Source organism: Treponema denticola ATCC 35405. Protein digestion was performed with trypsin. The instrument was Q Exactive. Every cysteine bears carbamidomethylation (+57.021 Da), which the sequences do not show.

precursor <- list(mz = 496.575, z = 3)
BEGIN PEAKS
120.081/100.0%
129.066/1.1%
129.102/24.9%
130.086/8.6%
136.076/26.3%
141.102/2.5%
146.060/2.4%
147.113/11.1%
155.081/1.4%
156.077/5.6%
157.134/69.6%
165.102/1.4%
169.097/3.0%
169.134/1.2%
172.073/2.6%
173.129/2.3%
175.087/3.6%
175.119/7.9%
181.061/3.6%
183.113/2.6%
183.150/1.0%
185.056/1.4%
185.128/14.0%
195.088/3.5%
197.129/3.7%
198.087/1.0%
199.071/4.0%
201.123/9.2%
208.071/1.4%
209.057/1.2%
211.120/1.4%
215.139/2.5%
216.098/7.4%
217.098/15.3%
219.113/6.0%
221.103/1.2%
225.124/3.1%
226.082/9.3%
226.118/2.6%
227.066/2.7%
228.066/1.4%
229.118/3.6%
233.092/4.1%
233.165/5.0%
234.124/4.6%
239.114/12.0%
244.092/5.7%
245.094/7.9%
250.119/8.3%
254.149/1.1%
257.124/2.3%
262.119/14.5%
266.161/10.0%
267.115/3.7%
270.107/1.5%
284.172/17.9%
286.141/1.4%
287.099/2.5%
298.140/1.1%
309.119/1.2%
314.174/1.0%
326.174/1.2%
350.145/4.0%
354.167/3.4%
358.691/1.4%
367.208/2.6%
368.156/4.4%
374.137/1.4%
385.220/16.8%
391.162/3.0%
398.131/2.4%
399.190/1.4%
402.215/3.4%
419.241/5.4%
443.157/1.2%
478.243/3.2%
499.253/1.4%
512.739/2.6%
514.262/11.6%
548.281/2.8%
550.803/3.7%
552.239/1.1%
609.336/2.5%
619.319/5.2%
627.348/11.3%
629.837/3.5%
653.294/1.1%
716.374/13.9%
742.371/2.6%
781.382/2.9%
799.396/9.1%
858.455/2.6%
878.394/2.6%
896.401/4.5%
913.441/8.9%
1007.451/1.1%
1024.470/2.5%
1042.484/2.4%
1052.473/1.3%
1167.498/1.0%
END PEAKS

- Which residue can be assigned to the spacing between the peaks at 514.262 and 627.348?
  The gap is 113.086, which matches leucine or isoleucine (L/I), residue mass 113.084.

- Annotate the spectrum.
  147.113,y1 +K
284.172,y2 +H
385.220,y3 +T
514.262,y4 +E
627.348,y5 +I
314.174,y5²⁺
742.371,y6 +D
799.396,y7 +G
913.441,y8 +N
1042.484,y9 +E
185.128,b2 +AL
129.102,y1-H2O
130.086,y1-NH3
266.161,y2-H2O
367.208,y3-H2O
609.336,y5-H2O
781.382,y7-H2O
1024.470,y9-H2O
512.739,y9-H2O²⁺
157.134,a2
172.073,internal NG
201.123,internal DI-CO
211.120,internal TH-CO
216.098,internal NE-CO
221.103,internal TH-H2O
226.082,internal NE-H2O
229.118,internal DI
234.124,internal FN-CO
239.114,internal TH
244.092,internal NE
262.119,internal FN
286.141,internal GDI
287.099,internal NGD
350.145,internal ETH-H2O
368.156,internal ETH
391.162,internal FNE
120.081,imm F

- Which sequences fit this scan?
  ALFNENGDIETHK
P(correct): 99%

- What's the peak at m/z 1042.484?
  The ion observed at m/z 1042.484 is y9. It represents the last 9 residues (ENGDIETHK), charge 1+.

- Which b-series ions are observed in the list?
  b2.

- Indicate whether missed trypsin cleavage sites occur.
  It has none.

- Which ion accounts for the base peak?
  m/z 120.081 is due to imm F, that is, the immonium ion of phenylalanine.